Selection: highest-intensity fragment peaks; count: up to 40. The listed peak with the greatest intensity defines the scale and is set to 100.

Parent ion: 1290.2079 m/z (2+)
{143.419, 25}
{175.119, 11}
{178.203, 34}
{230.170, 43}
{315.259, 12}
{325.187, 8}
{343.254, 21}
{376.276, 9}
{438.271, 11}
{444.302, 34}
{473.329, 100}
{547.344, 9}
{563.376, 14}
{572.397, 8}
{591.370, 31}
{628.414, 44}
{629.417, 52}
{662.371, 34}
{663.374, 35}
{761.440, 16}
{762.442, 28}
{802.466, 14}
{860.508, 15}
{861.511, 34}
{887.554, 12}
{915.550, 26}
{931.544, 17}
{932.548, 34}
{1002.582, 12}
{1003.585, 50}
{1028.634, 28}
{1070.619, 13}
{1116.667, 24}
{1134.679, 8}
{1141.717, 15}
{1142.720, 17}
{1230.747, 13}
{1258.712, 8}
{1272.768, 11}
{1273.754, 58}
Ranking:
* [TMT6plex]-LTFPGGLLIGC[Carbamidomethyl]SPGFM[Oxidation]NVPK[TMT6plex] - 0.99
Modifications: a TMT 6/10/11-plex tag on the N-terminus, carbamidomethylation on C11, oxidation on M16 and a TMT 6/10/11-plex tag on K20
Calculated mass: 2578.4057 Da
Precursor mass error: -1.7 ppm
Cleavages seen: 10 of 19
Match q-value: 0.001
Taxon: Mus musculus
Order not shown by the fragments: P4-G6, G10-N17
Fragment ions: 473.329 (y2), 230.170 (tag ion), 444.302 (b2), 591.370 (b3), 1028.634 (b8), 915.550 (b7), 343.254 (b1), 1142.720 (b9 isotope), 1141.717 (b9), 563.376 (a3), 802.466 (b6), 1070.619 (y8-CH4SO), 315.259 (a1), 887.554 (a7), 438.271 (PGGLL internal), 376.276 (y1), 325.187 (PGGL internal), 572.397 (y3)

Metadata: Organism of origin: Mus musculus. Cleavage enzyme: trypsin. Spectra were acquired by HCD fragmentation; the instrument was Orbitrap Fusion Lumos.